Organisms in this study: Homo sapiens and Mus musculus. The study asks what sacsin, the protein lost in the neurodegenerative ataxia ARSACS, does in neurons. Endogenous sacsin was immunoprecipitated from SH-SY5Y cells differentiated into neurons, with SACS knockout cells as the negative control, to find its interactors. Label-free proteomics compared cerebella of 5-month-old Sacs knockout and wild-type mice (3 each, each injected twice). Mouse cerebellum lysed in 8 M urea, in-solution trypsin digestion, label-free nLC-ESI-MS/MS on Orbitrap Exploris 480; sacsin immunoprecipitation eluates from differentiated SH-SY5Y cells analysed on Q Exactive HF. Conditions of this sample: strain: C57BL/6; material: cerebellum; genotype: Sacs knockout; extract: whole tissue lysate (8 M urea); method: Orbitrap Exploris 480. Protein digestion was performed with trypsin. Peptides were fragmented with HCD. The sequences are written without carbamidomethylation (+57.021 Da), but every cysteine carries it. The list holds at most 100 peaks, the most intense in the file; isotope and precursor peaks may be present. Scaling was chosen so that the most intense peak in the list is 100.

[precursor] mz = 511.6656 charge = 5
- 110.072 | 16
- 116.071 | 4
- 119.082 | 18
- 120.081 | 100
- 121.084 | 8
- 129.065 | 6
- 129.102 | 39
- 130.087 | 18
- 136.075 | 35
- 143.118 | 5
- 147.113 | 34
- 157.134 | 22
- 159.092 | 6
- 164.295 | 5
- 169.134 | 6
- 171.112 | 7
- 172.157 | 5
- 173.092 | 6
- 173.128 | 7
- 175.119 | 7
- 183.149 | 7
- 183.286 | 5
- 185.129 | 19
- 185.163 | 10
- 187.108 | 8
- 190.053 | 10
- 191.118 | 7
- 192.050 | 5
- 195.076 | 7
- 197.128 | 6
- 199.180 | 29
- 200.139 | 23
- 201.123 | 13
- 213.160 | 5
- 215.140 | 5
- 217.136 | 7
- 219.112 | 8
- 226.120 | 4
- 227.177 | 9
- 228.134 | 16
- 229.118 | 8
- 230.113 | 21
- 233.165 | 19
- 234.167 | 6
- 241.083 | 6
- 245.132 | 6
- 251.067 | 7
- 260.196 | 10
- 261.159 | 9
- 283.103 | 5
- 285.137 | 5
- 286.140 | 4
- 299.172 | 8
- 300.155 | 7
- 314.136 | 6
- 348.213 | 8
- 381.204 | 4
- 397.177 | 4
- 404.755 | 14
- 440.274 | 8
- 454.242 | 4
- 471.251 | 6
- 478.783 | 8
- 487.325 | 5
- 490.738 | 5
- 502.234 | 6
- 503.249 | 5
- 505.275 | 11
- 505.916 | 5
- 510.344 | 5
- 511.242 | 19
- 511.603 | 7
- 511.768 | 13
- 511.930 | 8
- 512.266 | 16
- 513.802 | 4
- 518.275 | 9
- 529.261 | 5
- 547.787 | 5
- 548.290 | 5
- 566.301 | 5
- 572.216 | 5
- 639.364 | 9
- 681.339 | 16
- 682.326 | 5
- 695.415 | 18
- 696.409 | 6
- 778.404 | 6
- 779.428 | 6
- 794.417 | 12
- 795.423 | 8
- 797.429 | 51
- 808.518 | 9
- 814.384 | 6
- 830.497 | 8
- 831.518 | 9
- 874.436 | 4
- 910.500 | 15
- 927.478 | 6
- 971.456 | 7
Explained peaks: 147.113 is y1; 260.196 is y2; 695.415 is y6; 348.213 is y6^2; 404.755 is y7^2; 440.274 is y8^2; 513.802 is y9^2; 185.129 is b2; 300.155 is b3; 814.384 is b8; 927.478 is b9; 129.102 is y1-H2O; 130.087 is y1-NH3; 157.134 is a2; 286.140 is int(ADV); 299.172 is int(LAN); 110.072 is Imm-H; 120.081 is Imm-F; 121.084 is Imm-F+i
Interpretation: LADVDKDGLLDDEEFALANHLIK [0.90]
PTMs: none | Share of listed intensity explained: 32% | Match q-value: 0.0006 | Observed mass: 2553.292 Da | Residues the ladder does not order: L1-A2, V4-G8, L10-E14, A18-L21